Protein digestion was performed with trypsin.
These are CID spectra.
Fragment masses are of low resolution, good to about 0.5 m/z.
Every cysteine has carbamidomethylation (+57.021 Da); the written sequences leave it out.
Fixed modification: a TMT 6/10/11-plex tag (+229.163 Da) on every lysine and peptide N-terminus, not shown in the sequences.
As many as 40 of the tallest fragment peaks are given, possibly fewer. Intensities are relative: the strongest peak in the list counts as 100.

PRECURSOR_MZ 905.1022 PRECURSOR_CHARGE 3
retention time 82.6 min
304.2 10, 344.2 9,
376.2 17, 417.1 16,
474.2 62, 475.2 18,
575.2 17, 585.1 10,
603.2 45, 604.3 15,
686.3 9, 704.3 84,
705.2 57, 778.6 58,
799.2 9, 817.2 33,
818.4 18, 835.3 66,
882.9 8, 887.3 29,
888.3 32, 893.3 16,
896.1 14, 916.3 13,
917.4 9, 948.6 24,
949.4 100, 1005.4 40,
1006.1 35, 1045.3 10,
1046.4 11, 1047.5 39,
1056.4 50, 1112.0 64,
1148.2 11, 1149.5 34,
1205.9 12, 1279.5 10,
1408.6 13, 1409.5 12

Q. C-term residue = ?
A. R = arginine.

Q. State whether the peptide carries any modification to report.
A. No, none to report.

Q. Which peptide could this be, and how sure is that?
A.
1) NPEGDENYMEFLEVLTEGLER [firm, 99%]

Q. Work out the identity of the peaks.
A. 304.2 = y2; 344.2 = b1; 417.1 = y3; 474.2 = y4; 475.2 = y4 iso1; 585.1 = y5-H2O; 603.2 = y5; 604.3 = y5 iso1; 686.3 = y6-H2O; 704.3 = y6; 778.6 = b11++; 817.2 = y7; 818.4 = y7 iso1; 835.3 = b12++; 1005.4 = b15++; 1056.4 = b16++; 1205.9 = b19++; 1279.5 = b9; 1408.6 = b10; 1409.5 = b10 iso1

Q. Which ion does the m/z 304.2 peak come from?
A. The signal at m/z 304.2 corresponds to y2, namely the last 2 residues (ER), charge 1+.